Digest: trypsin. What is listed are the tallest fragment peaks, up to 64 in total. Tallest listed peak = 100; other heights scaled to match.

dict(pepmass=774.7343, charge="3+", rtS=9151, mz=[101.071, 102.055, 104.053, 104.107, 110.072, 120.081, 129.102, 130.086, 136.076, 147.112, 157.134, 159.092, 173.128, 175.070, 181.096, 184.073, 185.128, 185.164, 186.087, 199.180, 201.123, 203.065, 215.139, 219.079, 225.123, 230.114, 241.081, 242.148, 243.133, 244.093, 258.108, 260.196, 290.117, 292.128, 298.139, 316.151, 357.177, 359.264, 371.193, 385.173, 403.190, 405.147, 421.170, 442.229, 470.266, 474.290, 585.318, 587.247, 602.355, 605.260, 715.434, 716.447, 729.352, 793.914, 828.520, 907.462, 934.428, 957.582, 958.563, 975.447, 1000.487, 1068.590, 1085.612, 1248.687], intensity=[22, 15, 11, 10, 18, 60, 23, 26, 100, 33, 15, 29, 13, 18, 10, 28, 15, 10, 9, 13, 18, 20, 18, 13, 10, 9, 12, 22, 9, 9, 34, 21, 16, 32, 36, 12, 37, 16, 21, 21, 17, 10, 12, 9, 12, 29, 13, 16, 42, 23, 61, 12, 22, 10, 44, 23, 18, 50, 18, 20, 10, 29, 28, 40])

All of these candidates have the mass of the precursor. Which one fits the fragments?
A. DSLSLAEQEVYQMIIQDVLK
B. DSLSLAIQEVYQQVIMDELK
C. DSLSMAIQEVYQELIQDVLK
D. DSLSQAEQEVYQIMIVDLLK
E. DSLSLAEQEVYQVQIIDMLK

Selected: C, DSLSMAIQEVYQELIQDVLK.

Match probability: 0.99
Identified fragments:
101.071  imm(Q)
102.055  imm(E)
104.053  imm(M)
129.102  y1-H2O
130.086  y1-NH3
136.076  imm(Y)
147.112  y1
157.134  int. AI-CO
173.128  int. SL-CO
175.070  a2
185.128  int. AI
201.123  int. SL
203.065  b2
215.139  int. EL-CO
219.079  int. SM
225.123  int. EL-H2O
230.114  int. QE-CO
242.148  int. IQ
243.133  int. EL
244.093  int. QD
258.108  int. QE
260.196  y2
290.117  int. SMA
292.128  int. YQ
298.139  b3-H2O
316.151  b3
357.177  int. QEV
359.264  y3
371.193  int. IQE
385.173  b4-H2O
403.190  b4
421.170  int. YQE
442.229  int. AIQE
474.290  y4
585.318  y5-NH3
587.247  b6-H2O
602.355  y5
605.260  b6
715.434  y6
793.914  y13-H2O^2
828.520  y7
975.447  b9
1068.590  y9-NH3
1085.612  y9
1248.687  y10